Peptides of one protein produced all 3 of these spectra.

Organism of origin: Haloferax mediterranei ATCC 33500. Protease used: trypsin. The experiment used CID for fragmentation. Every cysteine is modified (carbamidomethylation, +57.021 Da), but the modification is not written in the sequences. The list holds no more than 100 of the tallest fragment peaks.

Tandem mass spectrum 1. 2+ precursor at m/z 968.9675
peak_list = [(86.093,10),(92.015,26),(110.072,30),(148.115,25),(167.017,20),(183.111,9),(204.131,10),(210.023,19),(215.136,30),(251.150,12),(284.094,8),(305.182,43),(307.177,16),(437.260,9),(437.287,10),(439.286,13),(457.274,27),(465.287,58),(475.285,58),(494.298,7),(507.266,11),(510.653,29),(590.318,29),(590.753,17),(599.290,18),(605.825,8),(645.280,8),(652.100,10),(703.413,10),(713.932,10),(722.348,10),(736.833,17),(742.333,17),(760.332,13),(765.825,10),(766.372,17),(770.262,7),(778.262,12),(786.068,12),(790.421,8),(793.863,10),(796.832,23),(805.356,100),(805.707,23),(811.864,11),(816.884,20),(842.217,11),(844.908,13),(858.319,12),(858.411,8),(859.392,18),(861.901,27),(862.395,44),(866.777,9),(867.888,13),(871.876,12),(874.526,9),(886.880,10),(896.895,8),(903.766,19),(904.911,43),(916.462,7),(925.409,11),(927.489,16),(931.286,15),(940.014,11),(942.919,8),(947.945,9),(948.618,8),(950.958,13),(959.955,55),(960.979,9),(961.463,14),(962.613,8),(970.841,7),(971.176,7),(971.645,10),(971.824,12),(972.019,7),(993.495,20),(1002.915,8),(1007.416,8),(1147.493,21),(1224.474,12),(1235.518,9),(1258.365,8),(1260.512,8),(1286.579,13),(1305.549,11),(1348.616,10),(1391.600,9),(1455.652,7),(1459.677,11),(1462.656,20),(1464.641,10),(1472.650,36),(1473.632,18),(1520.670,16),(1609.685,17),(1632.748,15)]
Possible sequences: {"TLIHGEDDEHSLDGITGK": "99%"}
Assigned peaks: 204.13 = y(2) +GK | 305.18 = y(3) +T | 475.29 = y(5) +GI | 590.32 = y(6) +D | 790.42 = y(8) +SL | 927.49 = y(9) +H | 1286.58 = y(12) +DDE | 1472.65 = y(14) +GE | 736.83 = y(14)++ | 1609.69 = y(15) +H | 805.36 = y(15)++ | 861.90 = y(16)++ +I | 215.14 = b(2) +TL | 465.29 = b(4) +IH | 766.37 = b(7) +GED | 1147.49 = b(10) +DEH | 1462.66 = b(13) +SLD | 760.33 = b(14)++ +G | 1632.75 = b(15) +I | 816.88 = b(15)++ | 457.27 = y(5)-H2O | 1455.65 = y(14)-NH3 | 796.83 = y(15)-NH3++ | 858.41 = b(16)-H2O++ | 437.29 = a(4) | 959.96 = prec-H2O++ | 251.15 = int(IH) | 110.07 = imm. H

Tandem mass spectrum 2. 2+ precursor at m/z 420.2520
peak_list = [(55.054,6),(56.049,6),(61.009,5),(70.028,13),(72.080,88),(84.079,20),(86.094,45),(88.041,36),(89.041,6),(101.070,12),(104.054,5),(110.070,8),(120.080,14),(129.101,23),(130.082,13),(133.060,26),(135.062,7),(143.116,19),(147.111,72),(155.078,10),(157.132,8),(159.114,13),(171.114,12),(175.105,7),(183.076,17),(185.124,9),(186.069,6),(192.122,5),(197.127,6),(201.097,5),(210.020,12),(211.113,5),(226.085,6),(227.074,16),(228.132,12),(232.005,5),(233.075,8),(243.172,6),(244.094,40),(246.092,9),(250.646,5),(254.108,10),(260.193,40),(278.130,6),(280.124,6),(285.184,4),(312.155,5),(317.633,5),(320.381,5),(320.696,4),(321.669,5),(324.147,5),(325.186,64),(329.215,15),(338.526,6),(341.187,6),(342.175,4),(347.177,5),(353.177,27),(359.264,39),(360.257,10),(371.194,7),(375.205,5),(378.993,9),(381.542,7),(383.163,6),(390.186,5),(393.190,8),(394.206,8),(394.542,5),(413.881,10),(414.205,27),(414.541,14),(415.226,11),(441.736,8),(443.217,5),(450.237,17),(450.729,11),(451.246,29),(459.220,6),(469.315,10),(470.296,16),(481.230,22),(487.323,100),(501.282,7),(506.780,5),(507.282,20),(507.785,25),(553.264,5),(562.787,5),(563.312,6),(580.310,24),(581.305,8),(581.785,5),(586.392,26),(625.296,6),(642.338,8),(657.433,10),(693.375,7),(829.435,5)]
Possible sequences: {"(-17.03)-QAAVQVLK": "99%"}
Assigned peaks: 147.11 = y(1) +K | 260.19 = y(2) +L | 359.26 = y(3) +V | 487.32 = y(4) +Q | 586.39 = y(5) +V | 657.43 = y(6) +A | 329.22 = y(6)++ | 183.08 = b(2) +(-17.03)-QA | 353.18 = b(4) +AV | 580.31 = b(6) +QV | 129.10 = y(1)-H2O | 243.17 = y(2)-NH3 | 469.32 = y(4)-H2O | 470.30 = y(4)-NH3 | 285.18 = y(5)-NH3++ | 155.08 = a(2) | 325.19 = a(4) | 72.08 = imm. V | 86.09 = imm. L/I | 101.07 = imm. Q

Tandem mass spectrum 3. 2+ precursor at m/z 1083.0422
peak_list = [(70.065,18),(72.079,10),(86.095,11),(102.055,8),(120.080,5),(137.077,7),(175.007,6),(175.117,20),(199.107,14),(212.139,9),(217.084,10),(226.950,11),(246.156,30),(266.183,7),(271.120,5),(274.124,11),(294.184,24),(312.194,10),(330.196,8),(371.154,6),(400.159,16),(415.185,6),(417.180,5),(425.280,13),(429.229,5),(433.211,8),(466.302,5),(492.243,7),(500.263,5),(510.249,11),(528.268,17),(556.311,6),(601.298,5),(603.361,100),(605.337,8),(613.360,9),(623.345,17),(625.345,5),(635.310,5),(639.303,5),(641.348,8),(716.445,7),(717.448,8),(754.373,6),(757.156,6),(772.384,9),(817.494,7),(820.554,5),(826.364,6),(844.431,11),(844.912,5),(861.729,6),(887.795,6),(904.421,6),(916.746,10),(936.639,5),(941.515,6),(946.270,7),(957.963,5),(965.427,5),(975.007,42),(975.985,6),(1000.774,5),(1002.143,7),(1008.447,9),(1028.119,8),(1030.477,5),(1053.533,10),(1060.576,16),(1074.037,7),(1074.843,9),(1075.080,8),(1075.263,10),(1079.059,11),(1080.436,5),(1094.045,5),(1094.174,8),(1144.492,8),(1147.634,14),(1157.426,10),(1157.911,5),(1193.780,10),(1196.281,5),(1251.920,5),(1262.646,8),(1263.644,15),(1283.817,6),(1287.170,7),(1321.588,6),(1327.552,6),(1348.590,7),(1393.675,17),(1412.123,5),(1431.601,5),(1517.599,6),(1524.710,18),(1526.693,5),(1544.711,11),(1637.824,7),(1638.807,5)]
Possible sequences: {"SEPTLLMMDSGWTIPFIAR": "99%"}
Assigned peaks: 175.12 = y(1) +R | 246.16 = y(2) +A | 603.36 = y(5) +PFI | 716.45 = y(6) +I | 817.49 = y(7) +T | 1060.58 = y(9) +GW | 1147.63 = y(10) +S | 1262.65 = y(11) +D | 1393.68 = y(12) +M | 1524.71 = y(13) +M | 1637.82 = y(14) +L | 975.01 = y(17)++ +PTL | 217.08 = b(2) +SE | 415.19 = b(4) +PT | 528.27 = b(5) +L | 641.35 = b(6) +L | 772.38 = b(7) +M | 1348.59 = b(12) | 510.25 = b(5)-H2O | 623.35 = b(6)-H2O | 754.37 = b(7)-H2O | 1144.49 = b(11)-H2O | 1431.60 = b(13)-H2O | 1544.71 = b(14)-H2O | 613.36 = a(6) | 1074.04 = prec-H2O++ | 199.11 = int(PT) | 312.19 = int(PTL) | 70.07 = imm. P | 86.10 = imm. L/I | 102.06 = imm. E | 120.08 = imm. F

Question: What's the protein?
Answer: Extracellular solute-binding protein (rbsB-2, I3R826).

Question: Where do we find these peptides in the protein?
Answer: SEPTLLMMDSGWTIPFIAR (121-139), TLIHGEDDEHSLDGITGK (293-310), QAAVQVLK (406-413).

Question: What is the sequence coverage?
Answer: Of the 511 residues in the protein, the peptides cover 45, or 9%.